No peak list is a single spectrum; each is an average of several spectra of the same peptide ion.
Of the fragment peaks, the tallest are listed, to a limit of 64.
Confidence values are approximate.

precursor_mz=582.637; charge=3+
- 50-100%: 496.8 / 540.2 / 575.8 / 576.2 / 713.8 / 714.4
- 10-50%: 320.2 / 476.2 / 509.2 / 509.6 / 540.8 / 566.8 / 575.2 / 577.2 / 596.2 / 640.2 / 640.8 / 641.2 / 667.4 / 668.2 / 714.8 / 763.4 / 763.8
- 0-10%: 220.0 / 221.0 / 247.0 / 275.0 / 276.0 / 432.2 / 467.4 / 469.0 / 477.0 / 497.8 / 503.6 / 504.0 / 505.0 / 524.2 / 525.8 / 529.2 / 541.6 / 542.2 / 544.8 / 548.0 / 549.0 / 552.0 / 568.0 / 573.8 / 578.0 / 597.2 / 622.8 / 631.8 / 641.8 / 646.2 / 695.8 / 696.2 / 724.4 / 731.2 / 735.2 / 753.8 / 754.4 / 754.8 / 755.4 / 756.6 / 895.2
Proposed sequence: GYVFEASPEQLRPPR (0.99)
Modified residues: none; Calculated mass: 1744.8897 Da; Share of listed intensity explained: 45%
What each peak is: 221.0 (b2), 320.2 (b3), 467.4 (b4), 496.8 (y8²⁺), 509.6 (y13³⁺), 540.2 (y9²⁺), 575.8 (y10²⁺), 596.2 (b5), 597.2 (b5 M+1), 640.2 (y11²⁺), 667.4 (b6), 713.8 (y12²⁺), 754.4 (b7), 763.8 (y13²⁺)

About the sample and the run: The sample analysed here came from Danio rerio. MS2 fragmentation method: CID. MS2 resolution: low (0.5 m/z tolerance).